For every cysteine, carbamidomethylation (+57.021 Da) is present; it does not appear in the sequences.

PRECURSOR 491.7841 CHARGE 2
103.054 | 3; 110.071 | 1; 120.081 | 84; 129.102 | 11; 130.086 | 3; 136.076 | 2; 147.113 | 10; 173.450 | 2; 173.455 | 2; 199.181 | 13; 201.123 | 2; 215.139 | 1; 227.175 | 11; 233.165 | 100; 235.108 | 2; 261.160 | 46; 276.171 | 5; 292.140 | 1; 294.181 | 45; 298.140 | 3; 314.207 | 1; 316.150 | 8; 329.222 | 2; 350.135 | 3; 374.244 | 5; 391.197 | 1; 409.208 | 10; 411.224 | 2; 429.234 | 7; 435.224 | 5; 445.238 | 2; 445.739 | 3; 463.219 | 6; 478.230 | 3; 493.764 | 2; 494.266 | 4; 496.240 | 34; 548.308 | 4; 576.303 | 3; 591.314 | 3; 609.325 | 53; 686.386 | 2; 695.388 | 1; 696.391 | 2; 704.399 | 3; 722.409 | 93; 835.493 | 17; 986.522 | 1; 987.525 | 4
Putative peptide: FLILSDFK
Assignment confidence: near certain
Modified residues: none | Molecular formula: C49H75N9O12 | Precursor mass error: +0.1 ppm | Share of listed intensity explained: 92% | Observed mass: 981.554 Da | Residues whose order the peaks leave open: none
Peak assignments:
233.165	a2
722.409	y6
120.081	immonium F
609.325	y5
261.160	b2
294.181	y2
496.240	y4
835.493	y7
199.181	internal LI-CO
129.102	y1-H2O
227.175	internal LI
409.208	y3
147.113	y1
316.150	internal LSD
429.234	internal ILSD
463.219	internal LSDF
374.244	b3
276.171	y2-H2O
478.230	y4-H2O
350.135	internal SDF
704.399	y6-H2O
591.314	y5-H2O
130.086	y1-NH3
298.140	internal LSD-H2O
201.123	internal LS
314.207	internal ILS
391.197	y3-H2O

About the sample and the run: Organisms in this study: Sulfurospirillum multivorans and Sulfurospirillum cavolei NBRC 109482. Recorded for this sample: material: cells; extract: crude extract, short SDS gel cleanup. Digestion of the proteins employed trypsin. Spectra were acquired by HCD fragmentation; the instrument was Orbitrap Fusion.